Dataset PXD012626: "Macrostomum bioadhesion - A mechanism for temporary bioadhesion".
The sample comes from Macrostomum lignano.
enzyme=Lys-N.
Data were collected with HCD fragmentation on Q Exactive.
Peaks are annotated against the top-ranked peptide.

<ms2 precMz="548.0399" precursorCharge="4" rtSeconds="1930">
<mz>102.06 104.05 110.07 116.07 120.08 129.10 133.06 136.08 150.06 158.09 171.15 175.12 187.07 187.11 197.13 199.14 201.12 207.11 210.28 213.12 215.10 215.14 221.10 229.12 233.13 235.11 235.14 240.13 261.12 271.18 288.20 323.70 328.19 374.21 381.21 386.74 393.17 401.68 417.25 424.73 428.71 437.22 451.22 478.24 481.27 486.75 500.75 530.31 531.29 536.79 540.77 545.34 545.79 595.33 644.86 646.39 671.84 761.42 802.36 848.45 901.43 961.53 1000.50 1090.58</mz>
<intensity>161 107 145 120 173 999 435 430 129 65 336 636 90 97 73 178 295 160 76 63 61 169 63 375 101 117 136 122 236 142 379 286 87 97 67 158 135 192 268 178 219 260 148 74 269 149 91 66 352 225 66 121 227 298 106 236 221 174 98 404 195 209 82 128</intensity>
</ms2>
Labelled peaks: 175.12 y1 +R, 288.20 y2 +L, 417.25 y3 +E, 545.34 y4 +K, 646.39 y5 +T, 323.70 y5++, 761.42 y6 +D, 381.21 y6++, 848.45 y7 +S, 424.73 y7++, 961.53 y8 +L, 481.27 y8++, 1090.58 y9 +E, 545.79 y9++, 595.33 y10++ +V, 644.86 y11++ +V, 802.36 b7, 401.68 b7++, 901.43 b8 +V, 451.22 b8++, 1000.50 b9 +V, 500.75 b9++, 158.09 y1-NH3, 271.18 y2-NH3, 536.79 y9-H2O++, 240.13 b2-H2O, 393.17 b7-NH3++, 171.15 internal VV-CO, 187.11 internal DV-CO, 199.14 internal VV, 201.12 internal LS, 215.10 internal DV, 229.12 internal VE, 328.19 internal VVE, 102.06 E immonium
Interpretation: KEEKGDDVVVELSDTKELR, probability 0.99
Modified residues: none | Chemical formula: C92H157N25O36 | Precursor error: +3.7 ppm | Matched intensity: 56% | Observed mass: 2188.130 Da | Residues whose order the peaks leave open: K1-D7